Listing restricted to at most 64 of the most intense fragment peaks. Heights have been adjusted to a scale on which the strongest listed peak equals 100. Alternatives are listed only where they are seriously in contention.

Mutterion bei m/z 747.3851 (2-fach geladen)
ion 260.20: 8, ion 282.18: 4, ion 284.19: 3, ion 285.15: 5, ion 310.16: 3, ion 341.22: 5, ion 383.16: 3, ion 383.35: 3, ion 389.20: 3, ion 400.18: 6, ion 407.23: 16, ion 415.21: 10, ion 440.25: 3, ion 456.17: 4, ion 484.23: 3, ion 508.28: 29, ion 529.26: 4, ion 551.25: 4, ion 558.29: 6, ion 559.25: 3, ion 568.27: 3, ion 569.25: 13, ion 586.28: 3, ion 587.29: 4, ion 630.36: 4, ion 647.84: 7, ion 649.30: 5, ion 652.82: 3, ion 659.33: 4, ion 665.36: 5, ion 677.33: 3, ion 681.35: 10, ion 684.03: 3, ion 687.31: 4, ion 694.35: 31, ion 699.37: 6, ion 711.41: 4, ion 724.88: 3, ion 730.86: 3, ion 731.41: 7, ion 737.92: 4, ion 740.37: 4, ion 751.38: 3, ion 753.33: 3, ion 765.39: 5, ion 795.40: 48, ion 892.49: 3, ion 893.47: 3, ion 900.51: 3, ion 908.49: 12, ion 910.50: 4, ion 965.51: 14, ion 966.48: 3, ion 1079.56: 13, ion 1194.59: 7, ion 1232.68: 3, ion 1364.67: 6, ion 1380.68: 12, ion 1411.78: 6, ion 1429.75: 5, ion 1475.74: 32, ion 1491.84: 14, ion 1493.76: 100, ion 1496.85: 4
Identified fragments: 260.20 y2, 407.23 y3, 508.28 y4, 694.35 y5, 795.40 y6, 908.49 y7, 965.51 y8, 1079.56 y9, 1194.59 y10, 1380.68 y12, 415.21 b4, 529.26 b5, 586.28 b6, 699.37 b7, 677.33 y5-NH3, 731.41 y6-CH4SO, 389.20 y6-H2O²⁺, 282.18 b3-H2O, 568.27 b6-H2O, 569.25 b6-NH3, 681.35 b7-H2O, 558.29 a6, 1493.76 precursor, 285.15 NGL internal, 400.18 DNGL internal
Best candidate: ISVDNGLTWTM[Oxidation]LK - 0.99
PTMs: oxidation on M11 | Elemental formula: C66H108N16O21S | Calculated monoisotopic mass: 1492.7596 Da | Backbone bonds with an ion: 10 of 12 | Species: Saccharomyces cerevisiae | Residues whose order the peaks leave open: S2-V3, L12-K13

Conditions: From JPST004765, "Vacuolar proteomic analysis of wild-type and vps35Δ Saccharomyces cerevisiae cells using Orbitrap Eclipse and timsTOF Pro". The sample under study is from Saccharomyces cerevisiae. The sample: strain: BY4741; material: isolated vacuoles; genotype: wild type; time: stationary phase. Proteins were digested with trypsin.